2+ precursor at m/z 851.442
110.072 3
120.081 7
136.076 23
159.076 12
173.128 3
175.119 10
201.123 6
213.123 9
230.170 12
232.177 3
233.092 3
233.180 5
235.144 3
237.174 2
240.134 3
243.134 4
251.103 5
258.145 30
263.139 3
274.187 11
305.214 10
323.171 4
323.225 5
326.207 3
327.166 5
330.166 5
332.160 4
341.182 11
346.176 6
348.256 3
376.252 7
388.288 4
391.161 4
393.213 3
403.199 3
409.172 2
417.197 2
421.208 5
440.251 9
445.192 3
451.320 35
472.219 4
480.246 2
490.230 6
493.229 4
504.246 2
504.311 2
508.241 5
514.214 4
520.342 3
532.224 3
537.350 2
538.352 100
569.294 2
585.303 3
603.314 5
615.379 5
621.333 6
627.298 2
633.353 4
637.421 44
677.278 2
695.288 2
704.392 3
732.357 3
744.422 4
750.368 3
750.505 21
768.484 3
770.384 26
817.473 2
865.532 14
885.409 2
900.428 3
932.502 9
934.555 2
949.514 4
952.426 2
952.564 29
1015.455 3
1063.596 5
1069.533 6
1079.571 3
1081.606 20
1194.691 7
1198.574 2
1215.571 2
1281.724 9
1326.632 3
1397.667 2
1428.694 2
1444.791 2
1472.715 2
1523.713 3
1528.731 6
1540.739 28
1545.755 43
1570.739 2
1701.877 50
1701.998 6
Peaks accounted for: 175.119 (y1); 274.187 (y2); 770.384 (y6); 885.409 (y7); 1069.533 (y9); 1198.574 (y10); 1326.632 (y11); 376.252 (b1); 504.311 (b2); 633.353 (b3); 704.392 (b4); 817.473 (b5); 932.502 (b6); 1079.571 (b7); 1428.694 (b10); 348.256 (a1); 1701.877 (precursor); 120.081 (imm. F); 136.076 (imm. Y); 305.214 (cleaved tag)
Best candidate: (tmtpro)-AQEALDFYGEVR, strong
Chemical formula: C70[13C]7H117N17[15N]2O24
Theoretical neutral mass: 1700.8694 Da
Cleavages seen: 9 of 11
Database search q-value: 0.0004
Organism: Python bivittatus
Order not fixed by the main ion series: Y8-E10

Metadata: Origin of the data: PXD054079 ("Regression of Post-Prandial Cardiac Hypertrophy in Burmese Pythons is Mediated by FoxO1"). Organism of origin: Python bivittatus. Experimental condition: material: heart ventricle tissue; mixed: pooled feeding timepoints (TMT multiplex). The peptides result from digestion with trypsin. Analysis was carried out on Q Exactive HF-X. The software merged each recognised isotope cluster into one peak at charge 1.